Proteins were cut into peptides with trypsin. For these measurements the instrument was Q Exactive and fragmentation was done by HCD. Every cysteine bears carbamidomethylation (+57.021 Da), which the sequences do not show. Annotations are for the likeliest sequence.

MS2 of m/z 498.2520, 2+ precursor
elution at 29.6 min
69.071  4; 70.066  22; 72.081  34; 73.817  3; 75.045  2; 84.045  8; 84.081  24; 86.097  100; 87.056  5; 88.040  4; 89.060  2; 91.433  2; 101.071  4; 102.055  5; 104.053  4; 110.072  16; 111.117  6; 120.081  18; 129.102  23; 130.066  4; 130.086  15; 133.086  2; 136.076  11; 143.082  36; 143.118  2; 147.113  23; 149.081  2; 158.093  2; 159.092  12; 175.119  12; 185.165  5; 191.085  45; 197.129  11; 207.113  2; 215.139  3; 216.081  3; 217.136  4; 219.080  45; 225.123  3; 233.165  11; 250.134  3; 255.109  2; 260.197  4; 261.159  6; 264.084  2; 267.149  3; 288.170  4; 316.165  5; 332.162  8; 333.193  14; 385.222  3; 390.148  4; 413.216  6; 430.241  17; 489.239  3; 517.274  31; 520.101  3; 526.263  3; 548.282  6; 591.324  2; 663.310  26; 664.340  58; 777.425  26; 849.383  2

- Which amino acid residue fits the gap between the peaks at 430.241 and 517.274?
  Spacing 87.033 -> serine (S), residue mass 87.032.

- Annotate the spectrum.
  175.12 [y1], 333.19 [y3], 430.24 [y4], 517.27 [y5], 664.34 [y6], 777.43 [y7], 219.08 [b2], 332.16 [b3], 663.31 [b6], 158.09 [y1-NH3], 316.17 [y3-NH3], 413.22 [y4-NH3], 207.11 [y4-NH3++], 250.13 [y5-H2O++], 191.09 [a2], 233.17 [int(IF-CO)], 261.16 [int(IF)], 70.07 [P immonium], 86.10 [L/I immonium], 104.05 [M immonium], 120.08 [F immonium]

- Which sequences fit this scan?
  SMIFSPASR [99%]

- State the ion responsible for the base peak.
  The signal at m/z 86.097 corresponds to L/I immonium, namely the immonium ion of leucine or isoleucine.

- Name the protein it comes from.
  Stromal interaction molecule 2 (Stim2, P83093), residues 661 to 669.

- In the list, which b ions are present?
  b2, b3 and b6.